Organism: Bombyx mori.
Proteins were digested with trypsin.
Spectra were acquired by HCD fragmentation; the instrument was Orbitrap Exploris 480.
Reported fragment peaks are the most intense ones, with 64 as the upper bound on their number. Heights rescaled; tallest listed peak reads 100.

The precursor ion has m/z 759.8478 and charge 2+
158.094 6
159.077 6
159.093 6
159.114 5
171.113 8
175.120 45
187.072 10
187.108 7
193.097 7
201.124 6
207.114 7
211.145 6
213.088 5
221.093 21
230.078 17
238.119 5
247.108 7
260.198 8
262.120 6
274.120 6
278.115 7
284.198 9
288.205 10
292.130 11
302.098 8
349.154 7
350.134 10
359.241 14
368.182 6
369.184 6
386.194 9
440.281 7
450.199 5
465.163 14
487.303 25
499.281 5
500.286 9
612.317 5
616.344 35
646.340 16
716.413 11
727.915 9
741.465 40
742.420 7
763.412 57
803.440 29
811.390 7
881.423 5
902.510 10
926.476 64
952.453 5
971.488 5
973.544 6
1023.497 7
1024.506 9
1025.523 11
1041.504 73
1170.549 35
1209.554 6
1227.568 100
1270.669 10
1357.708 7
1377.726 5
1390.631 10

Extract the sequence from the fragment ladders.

Precursor record: m/z 759.8478 | charge 2+ | neutral mass 1517.681 Da.

y ions read from the C-terminal end; the starting point is water plus a proton (19.018):
y1 175.120: +156.102 = R
y2 288.205: +113.085 = L/I
y3 359.241: +71.036 = A
y4 487.303: +128.062 = Q
y5 616.344: +129.041 = E
y6 763.412: +147.068 = F
y7 926.476: +163.064 = Y
y8 1041.504: +115.028 = D
y9 1170.549: +129.045 = E
y10 1227.568: +57.019 = G
y11 1390.631: +163.063 = Y
Remaining mass between the last y ion and MH+: 128.06 = tentatively Q, or A + G, order unknown

Start at 1.007 (a proton) and follow the b series from the N-terminus:
b? 292.130: +291.123 = tentatively Q + Y, order unknown
b? 349.154: +57.024 = G

The steps fix <gap 128.06>YGEDYFEQALR, where a mass stands for residues that they leave open. L = Leu or Ile.

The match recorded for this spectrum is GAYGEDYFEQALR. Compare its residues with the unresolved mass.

GA weighs 128.059, for the gap of 128.06.
Calculated mass 1517.679 Da; observed 1517.681 Da.

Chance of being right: 0.99
Matched peaks: {"158.094": "y1-NH3", "159.077": "int GE-CO", "175.120": "y1", "187.072": "int GE", "193.097": "int YG-CO", "221.093": "int YG", "274.120": "b3-H2O", "288.205": "y2", "292.130": "b3", "302.098": "int GED", "349.154": "b4", "350.134": "int YGE", "359.241": "y3", "465.163": "int YGED", "487.303": "y4", "616.344": "y5", "763.412": "y6", "926.476": "y7", "1023.497": "y8-H2O", "1041.504": "y8", "1170.549": "y9", "1209.554": "y10-H2O", "1227.568": "y10", "1390.631": "y11"}